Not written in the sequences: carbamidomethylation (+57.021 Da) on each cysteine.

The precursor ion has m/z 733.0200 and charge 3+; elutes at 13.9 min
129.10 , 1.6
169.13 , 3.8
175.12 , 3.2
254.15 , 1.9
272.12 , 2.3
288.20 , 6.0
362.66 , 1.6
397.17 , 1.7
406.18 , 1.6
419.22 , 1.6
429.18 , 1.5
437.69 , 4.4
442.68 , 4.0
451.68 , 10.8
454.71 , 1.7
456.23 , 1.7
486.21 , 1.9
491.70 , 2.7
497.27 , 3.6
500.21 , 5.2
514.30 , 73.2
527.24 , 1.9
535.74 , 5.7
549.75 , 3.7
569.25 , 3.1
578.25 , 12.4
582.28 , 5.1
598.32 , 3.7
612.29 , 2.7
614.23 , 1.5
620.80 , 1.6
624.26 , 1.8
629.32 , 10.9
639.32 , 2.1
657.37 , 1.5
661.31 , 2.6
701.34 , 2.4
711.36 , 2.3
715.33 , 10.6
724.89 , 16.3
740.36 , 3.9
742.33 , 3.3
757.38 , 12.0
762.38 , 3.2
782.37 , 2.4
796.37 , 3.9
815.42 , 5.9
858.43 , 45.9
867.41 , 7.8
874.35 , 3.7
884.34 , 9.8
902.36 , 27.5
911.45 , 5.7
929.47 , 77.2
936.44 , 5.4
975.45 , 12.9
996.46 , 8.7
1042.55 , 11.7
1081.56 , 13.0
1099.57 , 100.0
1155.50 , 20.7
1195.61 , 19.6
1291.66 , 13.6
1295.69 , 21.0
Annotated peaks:
ion	m/z
y1	175.12
y2	288.20
y4	514.30
y5	629.32
y6	757.38
y7	858.43
y8	929.47
y9	1042.55
y10	1099.57
y12	1295.69
b4	527.24
b6	742.33
b7	902.36
b7 2+	451.68
b8 2+	500.21
b9 2+	549.75
b10	1155.50
b10 2+	578.25
y4-NH3	497.27
y5-NH3	612.29
y6-NH3	740.36
y8-H2O	911.45
y8-H2O 2+	456.23
y10-H2O	1081.56
b5-NH3	624.26
b6-H2O 2+	362.66
b7-H2O 2+	442.68
b8-NH3 2+	491.70
b10-H2O 2+	569.25
b12-H2O 2+	661.31
internal PVG	254.15
Likeliest peptide: KCHTNTCPVGIATQDPELR, confident, 99%
PTMs: only the fixed ones | Calculated mass: 2196.0416 Da | Mass error: -1.5 ppm | Measured neutral mass: 2196.038 Da | Residues the ladder does not order: K1-T4, N5-T6, P16-E17

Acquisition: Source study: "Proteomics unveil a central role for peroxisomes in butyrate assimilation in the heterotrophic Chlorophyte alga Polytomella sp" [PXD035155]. The material is from Polytomella sp. SAG 198.80. Recorded for this sample: strain: SAG 198.80; material: cells; medium: HBP medium with butyrate (1 gC/L); time: exponential growth phase. Digestion enzyme: trypsin. Measurements were performed with Q Exactive HF as the instrument.